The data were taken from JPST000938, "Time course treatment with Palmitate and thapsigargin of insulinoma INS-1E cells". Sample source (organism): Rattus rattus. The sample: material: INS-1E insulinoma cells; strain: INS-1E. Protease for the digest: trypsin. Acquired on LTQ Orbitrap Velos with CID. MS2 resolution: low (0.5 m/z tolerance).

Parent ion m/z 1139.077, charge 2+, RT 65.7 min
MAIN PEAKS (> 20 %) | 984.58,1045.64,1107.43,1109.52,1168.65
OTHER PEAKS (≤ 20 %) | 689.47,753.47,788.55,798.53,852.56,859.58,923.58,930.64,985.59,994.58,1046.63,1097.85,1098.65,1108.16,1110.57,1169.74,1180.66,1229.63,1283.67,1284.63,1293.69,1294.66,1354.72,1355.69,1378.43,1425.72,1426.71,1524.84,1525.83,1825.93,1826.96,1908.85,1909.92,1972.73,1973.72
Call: [iTRAQ8plex]-M[Oxidation]ATEVAADALGEEW[Dioxidation]K[iTRAQ8plex]
Estimated probability: 85%
PTMs: an iTRAQ 8-plex tag on the N-terminus, oxidation on M1, dioxidation on W14 and an iTRAQ 8-plex tag on K15
Calculated mass: 2276.1456 Da
Intensity explained: 51%
Measured neutral mass: 2276.139 Da
Fragment ions: b4 (753.47), y3 (798.53), b5 (852.56), b6 (923.58), y5 (984.58), y5 isotope (985.59), b7 (994.58), b8 (1109.52), b8 isotope (1110.57), y7 (1168.65), y7 isotope (1169.74), b9 (1180.66), y8 (1283.67), y8 isotope (1284.63), b10 (1293.69), b10 isotope (1294.66), y9 (1354.72), y9 isotope (1355.69), y10 (1425.72), y10 isotope (1426.71), y11 (1524.84), y11 isotope (1525.83), y14 (1825.93), b14 (1826.96)